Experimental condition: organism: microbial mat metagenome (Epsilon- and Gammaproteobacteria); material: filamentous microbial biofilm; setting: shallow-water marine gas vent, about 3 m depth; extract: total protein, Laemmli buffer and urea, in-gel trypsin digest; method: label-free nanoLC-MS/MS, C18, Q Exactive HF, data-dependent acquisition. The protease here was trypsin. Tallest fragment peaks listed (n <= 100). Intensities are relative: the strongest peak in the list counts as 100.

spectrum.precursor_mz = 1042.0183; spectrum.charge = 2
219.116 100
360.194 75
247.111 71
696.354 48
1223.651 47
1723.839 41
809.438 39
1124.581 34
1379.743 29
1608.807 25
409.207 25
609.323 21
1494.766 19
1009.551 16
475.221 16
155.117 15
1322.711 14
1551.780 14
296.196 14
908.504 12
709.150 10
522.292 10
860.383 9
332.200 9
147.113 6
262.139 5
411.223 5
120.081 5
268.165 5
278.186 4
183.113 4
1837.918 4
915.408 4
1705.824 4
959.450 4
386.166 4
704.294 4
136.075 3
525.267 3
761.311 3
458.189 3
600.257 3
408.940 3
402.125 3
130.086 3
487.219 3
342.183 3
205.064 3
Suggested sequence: M(ox)VIDGGN(deam)GVVDTVISSIFDK - 99%
Chemical formula: C90H147N21O33S
Calculated monoisotopic mass: 2082.0191 Da
Matched intensity: 91%
Cleavages seen: 18 of 19
Observed mass: 2082.022 Da
Peak labels: 219.12 [a2], 360.19 [b3], 247.11 [b2], 696.35 [y6], 1223.65 [y11], 1723.84 [y17], 809.44 [y7], 1124.58 [y10], 1379.74 [y13], 1608.81 [y16], 409.21 [y3], 609.32 [y5], 1494.77 [y14], 1009.55 [y9], 475.22 [b4], 1322.71 [y12], 1551.78 [y15], 296.20 [b3-CH4SO], 908.50 [y8], 522.29 [y4], 860.38 [b9], 332.20 [a3], 147.11 [y1], 262.14 [y2], 411.22 [b4-CH4SO], 120.08 [imm F], 183.11 [b2-CH4SO], 1705.82 [y17-H2O], 959.45 [b10], 704.29 [b7], 525.27 [b6-CH4SO], 761.31 [b8], 130.09 [y1-NH3], 342.18 [b3-H2O]